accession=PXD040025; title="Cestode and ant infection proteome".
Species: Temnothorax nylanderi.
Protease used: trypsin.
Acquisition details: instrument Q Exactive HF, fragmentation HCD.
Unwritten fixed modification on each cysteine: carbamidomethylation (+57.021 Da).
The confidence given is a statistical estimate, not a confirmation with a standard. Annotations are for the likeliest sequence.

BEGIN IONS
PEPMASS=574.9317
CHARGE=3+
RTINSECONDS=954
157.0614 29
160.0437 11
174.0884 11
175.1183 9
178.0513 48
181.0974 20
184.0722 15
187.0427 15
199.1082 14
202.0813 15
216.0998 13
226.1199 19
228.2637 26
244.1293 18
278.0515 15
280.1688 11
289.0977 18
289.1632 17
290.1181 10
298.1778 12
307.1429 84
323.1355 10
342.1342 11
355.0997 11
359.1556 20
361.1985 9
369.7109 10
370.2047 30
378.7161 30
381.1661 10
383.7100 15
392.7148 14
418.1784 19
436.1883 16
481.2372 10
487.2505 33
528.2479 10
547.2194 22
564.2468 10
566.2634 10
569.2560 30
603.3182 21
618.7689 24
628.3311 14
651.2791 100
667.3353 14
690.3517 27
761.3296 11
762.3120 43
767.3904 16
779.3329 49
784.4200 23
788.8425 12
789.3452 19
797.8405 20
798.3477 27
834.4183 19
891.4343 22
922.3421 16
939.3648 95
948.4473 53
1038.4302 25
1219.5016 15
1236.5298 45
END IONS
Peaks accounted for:
307.1429,y2 +CK
436.1883,y3 +E
564.2468,y4 +Q
651.2791,y5 +S
779.3329,y6 +Q
939.3648,y7 +C
1038.4302,y8 +V
1236.5298,y10 +PT
618.7689,y10^2
797.8405,y13^2 +DDK
244.1293,b2 +KD
359.1556,b3 +D
487.2505,b4 +K
784.4200,b7 +PTV
392.7148,b7^2
788.8425,b13^2
290.1181,y2-NH3
418.1784,y3-H2O
547.2194,y4-NH3
761.3296,y6-H2O
762.3120,y6-NH3
381.1661,y6-H2O^2
922.3421,y7-NH3
1219.5016,y10-NH3
226.1199,b2-H2O
342.1342,b3-NH3
667.3353,b6-H2O
767.3904,b7-NH3
383.7100,b7-H2O^2
528.2479,b9-NH3^2
569.2560,p-NH3^3
181.0974,PT-H2O internal
199.1082,PT internal
216.0998,QS internal
289.0977,CQ internal
298.1778,PTV internal
789.3452,b13^2 isotope
798.3477,y13^2 isotope
Matches:
1. KDDKPTVCQSQECK: 99%
Modifications: only the fixed ones
Calculated mass: 1721.7713 Da
Precursor mass error: +1.2 ppm
Explained intensity: 66%
Bond coverage: 12 of 13
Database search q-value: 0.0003
Protein match: Neprilysin-like isoform X1 (LOC112462455, A0A6J1QNH3)
Protein positions: 53-66
Order taken from the database: P5-T6